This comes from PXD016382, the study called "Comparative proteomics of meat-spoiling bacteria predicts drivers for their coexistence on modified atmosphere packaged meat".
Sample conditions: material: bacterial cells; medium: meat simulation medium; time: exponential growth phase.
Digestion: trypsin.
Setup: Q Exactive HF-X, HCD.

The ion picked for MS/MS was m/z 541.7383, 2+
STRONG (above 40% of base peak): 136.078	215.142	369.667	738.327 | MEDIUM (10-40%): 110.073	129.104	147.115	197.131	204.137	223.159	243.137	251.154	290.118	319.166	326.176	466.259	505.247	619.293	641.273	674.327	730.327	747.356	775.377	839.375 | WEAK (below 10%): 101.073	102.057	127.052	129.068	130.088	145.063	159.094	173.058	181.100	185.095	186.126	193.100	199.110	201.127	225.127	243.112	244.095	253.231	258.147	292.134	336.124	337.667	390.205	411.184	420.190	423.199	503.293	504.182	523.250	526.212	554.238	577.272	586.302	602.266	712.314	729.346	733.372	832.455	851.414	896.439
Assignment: DGYQNWN[Deamidated]GK, 99%
Elemental formula: C47H63N13O17
Precursor error: +14.4 ppm
Matched intensity: 38%
Bonds covered: 7 of 8
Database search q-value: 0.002
Measured neutral mass: 1081.462 Da
Interpreted peaks: imm. Y (136.08), y_2 (204.14), y_3 (319.17), y_1-H2O (129.10), y_5 (619.29), y_6-NH3 (730.33), y_6 (747.36), y_4 (505.25), y_1 (147.12), y_2-H2O (186.13), y_1-NH3 (130.09), a_2 (145.06), b_2 (173.06), imm. Q (101.07), b_3 (336.12), imm. W (159.09), y_5-NH3 (602.27)